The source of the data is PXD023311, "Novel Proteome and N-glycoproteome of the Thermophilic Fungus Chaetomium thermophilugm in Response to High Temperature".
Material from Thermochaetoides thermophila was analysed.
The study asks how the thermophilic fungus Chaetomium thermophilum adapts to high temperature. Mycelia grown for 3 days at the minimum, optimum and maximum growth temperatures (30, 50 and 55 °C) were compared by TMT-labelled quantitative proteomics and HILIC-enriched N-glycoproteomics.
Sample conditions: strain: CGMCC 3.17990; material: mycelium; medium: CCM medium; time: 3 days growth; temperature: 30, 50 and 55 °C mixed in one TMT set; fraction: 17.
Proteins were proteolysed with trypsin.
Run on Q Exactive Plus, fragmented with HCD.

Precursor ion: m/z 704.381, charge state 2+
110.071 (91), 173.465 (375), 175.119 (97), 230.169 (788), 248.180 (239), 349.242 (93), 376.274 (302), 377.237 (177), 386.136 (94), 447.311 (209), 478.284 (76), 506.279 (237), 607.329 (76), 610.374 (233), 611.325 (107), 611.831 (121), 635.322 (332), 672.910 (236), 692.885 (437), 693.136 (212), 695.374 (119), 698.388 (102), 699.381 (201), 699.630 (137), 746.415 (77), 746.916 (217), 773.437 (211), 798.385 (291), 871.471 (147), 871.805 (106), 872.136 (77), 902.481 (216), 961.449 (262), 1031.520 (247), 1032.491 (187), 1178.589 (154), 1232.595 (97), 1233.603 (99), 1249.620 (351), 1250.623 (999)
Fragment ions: {"376.274": "y1", "447.311": "y2", "610.374": "y3", "773.437": "y4", "902.481": "y5", "1031.520": "y6", "377.237": "b1", "506.279": "b2", "635.322": "b3", "798.385": "b4", "961.449": "b5", "1032.491": "b6", "349.242": "a1", "478.284": "a2", "607.329": "a3", "695.374": "parent-H2O^2+", "230.169": "tag ion"}
Best match: (tmt)-FEEYYAK(tmt)
How sure: very high
Also possible: none close
Modified residues: a TMT 6/10/11-plex tag on the N-terminus and a TMT 6/10/11-plex tag on K7; Calculated monoisotopic mass: 1406.7488 Da; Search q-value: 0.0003; Source protein: sterol 22-desaturase (CTHT_0029760, G0S8G1); Protein's organism: Chaetomium thermophilum; Order taken from the database: none